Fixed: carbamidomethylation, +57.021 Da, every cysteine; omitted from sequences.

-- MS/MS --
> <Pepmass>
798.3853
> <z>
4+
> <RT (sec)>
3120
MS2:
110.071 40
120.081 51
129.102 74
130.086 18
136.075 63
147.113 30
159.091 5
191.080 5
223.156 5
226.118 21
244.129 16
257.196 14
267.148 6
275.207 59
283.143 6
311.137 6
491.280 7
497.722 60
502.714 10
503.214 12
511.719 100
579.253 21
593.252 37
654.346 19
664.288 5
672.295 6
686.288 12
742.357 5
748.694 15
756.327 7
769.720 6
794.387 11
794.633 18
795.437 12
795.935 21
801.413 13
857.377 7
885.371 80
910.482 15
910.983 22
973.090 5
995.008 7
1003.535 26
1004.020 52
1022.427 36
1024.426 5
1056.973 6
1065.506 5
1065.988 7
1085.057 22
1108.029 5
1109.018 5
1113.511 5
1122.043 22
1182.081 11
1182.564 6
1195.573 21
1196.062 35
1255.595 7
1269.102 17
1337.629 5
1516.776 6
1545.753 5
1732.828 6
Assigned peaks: 511.72 (b8++) | 885.37 (b7+) | 129.10 (y1-H2O+) | 136.08 (Imm-Y) | 275.21 (y2+) | 120.08 (Imm-F) | 110.07 (Imm-H) | 593.25 (b9++) | 1022.43 (b8+) | 147.11 (y1+) | 1003.54 (y16++) | 1122.04 (b18++) | 1085.06 (y17++) | 910.98 (y15++ 13C) | 1195.57 (b19++) | 795.94 (y13++ 13C) | 654.35 (y5+) | 130.09 (y1-NH3+) | 1269.10 (b20++) | 244.13 (int. DK) | 910.48 (y15++) | 257.20 (y2-H2O+) | 801.41 (y6+) | 795.44 (y13++) | 686.29 (b10++) | 503.21 (b8-NH3++) | 502.71 (b8-H2O++) | 491.28 (y4+) | 857.38 (a7+) | 756.33 (b6+) | 995.01 (y16-NH3++) | 311.14 (int. FY) | 1056.97 (b17-NH3++) | 283.14 (int. FY-CO) | 159.09 (Imm-W) | 1113.51 (b18-NH3++)
Putative peptide: SGYREYEHYWTELRGTTLFFYTDKK (confidence 99%)
Molecular formula: C149H208N36O43
Monoisotopic mass: 3189.5196 Da
Organism: Homo sapiens
Precursor neutral mass: 3189.512 Da

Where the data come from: Sample organism: Homo sapiens. Proteolytic enzyme: trypsin. Fragmentation was carried out by HCD.